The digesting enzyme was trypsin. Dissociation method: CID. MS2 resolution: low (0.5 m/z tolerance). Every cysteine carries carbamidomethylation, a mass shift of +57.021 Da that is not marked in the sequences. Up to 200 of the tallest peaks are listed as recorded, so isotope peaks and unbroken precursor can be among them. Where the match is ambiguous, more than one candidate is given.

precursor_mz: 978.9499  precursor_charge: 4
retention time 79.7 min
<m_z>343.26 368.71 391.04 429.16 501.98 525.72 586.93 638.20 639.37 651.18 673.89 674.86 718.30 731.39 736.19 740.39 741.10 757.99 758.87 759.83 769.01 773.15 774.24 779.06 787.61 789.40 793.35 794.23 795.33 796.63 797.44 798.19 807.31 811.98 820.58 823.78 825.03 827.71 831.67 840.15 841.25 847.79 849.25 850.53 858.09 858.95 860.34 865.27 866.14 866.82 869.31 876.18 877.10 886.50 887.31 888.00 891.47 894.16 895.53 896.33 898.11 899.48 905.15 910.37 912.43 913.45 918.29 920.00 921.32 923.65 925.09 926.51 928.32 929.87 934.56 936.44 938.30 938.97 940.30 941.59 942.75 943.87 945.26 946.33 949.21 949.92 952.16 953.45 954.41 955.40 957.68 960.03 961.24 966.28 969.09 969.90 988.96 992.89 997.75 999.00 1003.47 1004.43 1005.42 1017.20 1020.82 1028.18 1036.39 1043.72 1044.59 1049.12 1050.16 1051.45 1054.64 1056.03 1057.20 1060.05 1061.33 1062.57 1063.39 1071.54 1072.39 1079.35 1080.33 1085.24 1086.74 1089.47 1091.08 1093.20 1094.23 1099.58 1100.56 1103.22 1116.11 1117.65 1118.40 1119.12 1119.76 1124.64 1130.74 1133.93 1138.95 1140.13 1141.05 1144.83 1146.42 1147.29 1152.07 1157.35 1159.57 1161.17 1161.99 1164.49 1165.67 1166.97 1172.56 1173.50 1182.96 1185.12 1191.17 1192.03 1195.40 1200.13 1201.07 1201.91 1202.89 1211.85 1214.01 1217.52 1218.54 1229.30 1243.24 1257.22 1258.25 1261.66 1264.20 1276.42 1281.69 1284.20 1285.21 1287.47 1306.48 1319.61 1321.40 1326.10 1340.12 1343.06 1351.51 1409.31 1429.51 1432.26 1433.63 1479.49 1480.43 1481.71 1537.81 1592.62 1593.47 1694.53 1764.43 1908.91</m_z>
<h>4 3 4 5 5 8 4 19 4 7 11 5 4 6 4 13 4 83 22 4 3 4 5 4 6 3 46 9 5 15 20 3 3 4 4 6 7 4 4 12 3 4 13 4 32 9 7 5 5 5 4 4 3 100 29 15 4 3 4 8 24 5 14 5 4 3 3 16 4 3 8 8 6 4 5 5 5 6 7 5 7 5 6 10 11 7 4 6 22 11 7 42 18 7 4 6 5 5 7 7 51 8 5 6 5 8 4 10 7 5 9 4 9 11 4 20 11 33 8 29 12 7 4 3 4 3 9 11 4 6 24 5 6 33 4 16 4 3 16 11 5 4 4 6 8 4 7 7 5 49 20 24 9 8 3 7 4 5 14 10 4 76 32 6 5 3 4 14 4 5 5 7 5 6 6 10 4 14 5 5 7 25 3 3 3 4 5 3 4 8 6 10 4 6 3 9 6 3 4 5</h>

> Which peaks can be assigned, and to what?
953.45 [y8] | 525.72 [y9^2+] | 673.89 [y12^2+] | 757.99 [y14^2+] | 793.35 [y15^2+] | 858.09 [y16^2+] | 886.50 [y17^2+] | 960.03 [y18^2+] | 1003.47 [y19^2+] | 1060.05 [y20^2+] | 1117.65 [y21^2+] | 1161.17 [y22^2+] | 1217.52 [y23^2+] | 1093.20 [y31^3+] | 1130.74 [y32^3+] | 899.48 [b8] | 1351.51 [b12] | 1479.49 [b14] | 1592.62 [b15] | 898.11 [b17^2+] | 954.41 [b18^2+] | 1071.54 [b20^2+] | 1164.49 [b22^2+] | 1200.13 [b23^2+] | 1284.20 [b25^2+] | 1319.61 [b26^2+] | 1432.26 [b28^2+] | 1062.57 [b20-18^2+] | 1091.08 [b21-18^2+] | 1191.17 [b23-18^2+] | 740.39 [b14^2+ or a7] | 1480.43 [b14 isotope] | 1593.47 [b15 isotope]

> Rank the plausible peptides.
DASSYLMMEHVSGALSDLSFGEAPAAPQPSMSSEERK - almost certain

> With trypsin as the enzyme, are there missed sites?
Count: 1. Location: after R36.